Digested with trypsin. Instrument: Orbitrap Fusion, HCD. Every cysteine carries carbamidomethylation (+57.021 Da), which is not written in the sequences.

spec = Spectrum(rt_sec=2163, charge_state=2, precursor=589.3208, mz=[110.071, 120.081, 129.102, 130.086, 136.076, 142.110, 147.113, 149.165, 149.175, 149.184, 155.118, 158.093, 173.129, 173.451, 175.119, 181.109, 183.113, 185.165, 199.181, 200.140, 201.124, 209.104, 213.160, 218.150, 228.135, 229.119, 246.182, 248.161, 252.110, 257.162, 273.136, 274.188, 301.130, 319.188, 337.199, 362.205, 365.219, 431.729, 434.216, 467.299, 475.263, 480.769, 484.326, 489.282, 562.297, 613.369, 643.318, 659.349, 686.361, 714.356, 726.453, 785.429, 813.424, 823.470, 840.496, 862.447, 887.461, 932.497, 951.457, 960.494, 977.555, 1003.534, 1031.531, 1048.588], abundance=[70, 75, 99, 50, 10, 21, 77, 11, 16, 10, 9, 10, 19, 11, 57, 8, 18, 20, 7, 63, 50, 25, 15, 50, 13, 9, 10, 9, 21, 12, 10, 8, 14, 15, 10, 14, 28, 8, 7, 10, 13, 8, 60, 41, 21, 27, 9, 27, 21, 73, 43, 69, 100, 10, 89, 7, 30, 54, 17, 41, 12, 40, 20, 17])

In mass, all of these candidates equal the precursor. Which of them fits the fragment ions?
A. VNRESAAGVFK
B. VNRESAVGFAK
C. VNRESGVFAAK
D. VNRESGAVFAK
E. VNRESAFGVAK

D

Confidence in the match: very high
Identified fragments: y1 = 147.113 | y2 = 218.150 | y3 = 365.219 | b6 = 643.318 | b7 = 714.356 | b8 = 813.424 | b9 = 960.494 | b10 = 1031.531 | y1-H2O = 129.102 | y1-NH3 = 130.086 | y2-NH3 = 201.124 | a7 = 686.361 | a8 = 785.429 | a9 = 932.497 | a10 = 1003.534 | internal GAV = 228.135 | imm(F) = 120.081
Likely interfering peptide: KAHNLEPIVR/2 at m/z 588.85, with y1 = 175.119 | b2 = 200.140 | y2 = 274.188 | b3 = 337.199 | y4 = 484.326 | y5 = 613.369 | y6 = 726.453 | y7 = 840.496 | y8 = 977.555 | y9 = 1048.588